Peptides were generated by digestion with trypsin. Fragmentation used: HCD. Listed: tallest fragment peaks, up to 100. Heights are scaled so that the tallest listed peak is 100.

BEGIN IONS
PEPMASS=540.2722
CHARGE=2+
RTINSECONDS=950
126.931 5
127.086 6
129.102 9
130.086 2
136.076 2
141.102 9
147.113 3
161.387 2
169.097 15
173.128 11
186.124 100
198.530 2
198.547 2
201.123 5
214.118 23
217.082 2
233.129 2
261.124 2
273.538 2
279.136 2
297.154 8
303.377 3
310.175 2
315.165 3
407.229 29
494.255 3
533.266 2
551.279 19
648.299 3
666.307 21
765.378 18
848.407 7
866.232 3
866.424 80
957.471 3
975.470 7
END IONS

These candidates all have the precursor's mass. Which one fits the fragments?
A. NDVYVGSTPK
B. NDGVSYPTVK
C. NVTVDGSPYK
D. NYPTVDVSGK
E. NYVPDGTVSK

C - NVTVDGSPYK.

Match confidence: very strong
Fragment ions:
- y1-H2O, 129.102
- y1-NH3, 130.086
- imm(Y), 136.076
- y1, 147.113
- internal-VT-CO, 173.128
- a2, 186.124
- internal-VT, 201.123
- b2, 214.118
- internal-PY-CO, 233.129
- internal-PY, 261.124
- b3-H2O, 297.154
- y2, 310.175
- b3, 315.165
- y3, 407.229
- y4, 494.255
- y5-H2O, 533.266
- y5, 551.279
- y6-H2O, 648.299
- y6, 666.307
- y7, 765.378
- y8-H2O, 848.407
- y8, 866.424